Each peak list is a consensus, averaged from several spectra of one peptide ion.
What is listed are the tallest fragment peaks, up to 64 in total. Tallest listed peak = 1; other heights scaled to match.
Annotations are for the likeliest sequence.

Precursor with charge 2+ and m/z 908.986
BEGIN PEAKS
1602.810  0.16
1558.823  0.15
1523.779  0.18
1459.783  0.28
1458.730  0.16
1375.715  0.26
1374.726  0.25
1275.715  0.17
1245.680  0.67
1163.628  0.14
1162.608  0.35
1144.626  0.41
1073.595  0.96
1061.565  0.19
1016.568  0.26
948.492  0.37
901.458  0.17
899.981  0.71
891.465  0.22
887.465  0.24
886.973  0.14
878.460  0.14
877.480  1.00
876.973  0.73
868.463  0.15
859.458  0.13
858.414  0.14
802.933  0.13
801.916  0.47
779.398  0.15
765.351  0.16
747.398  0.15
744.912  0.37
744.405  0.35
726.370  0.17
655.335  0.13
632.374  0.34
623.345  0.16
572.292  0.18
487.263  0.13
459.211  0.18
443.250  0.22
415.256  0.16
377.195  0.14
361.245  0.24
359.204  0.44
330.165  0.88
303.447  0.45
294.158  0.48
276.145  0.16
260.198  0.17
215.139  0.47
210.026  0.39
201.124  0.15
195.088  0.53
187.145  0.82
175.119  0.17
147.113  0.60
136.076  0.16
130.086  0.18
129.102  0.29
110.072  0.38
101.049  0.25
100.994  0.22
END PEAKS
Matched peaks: y1 (147.11), y2 (260.20), y3 (361.25), y5 (632.37), y6 (747.40), y9 (1016.57), y10 (1073.60), y11 (1144.63), y12 (1245.68), y12^2 (623.35), y13 (1374.73), y15 (1602.81), y15^2 (801.92), b2 (215.14), b3 (330.17), b4 (443.25), b5 (572.29), b9 (858.41), b15^2 (779.40), y1-18 (129.10), y1-17 (130.09), b6-18 (655.34), b7-18 (726.37), a2 (187.15), a4 (415.26), precursor-18^2 (899.98), int. DLET (459.21), y13 isotope (1375.72)
Call: TIDLETAGGVIDRDTIK 0.99
Elemental formula: C77H133N21O29 | Calculated monoisotopic mass: 1815.9578 Da | Backbone bonds with an ion: 13 of 16 | Order not shown by the fragments: T1-I2, V10-I11, R13-D14

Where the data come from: The origin of the sample is Escherichia coli. Ions fragmented via HCD.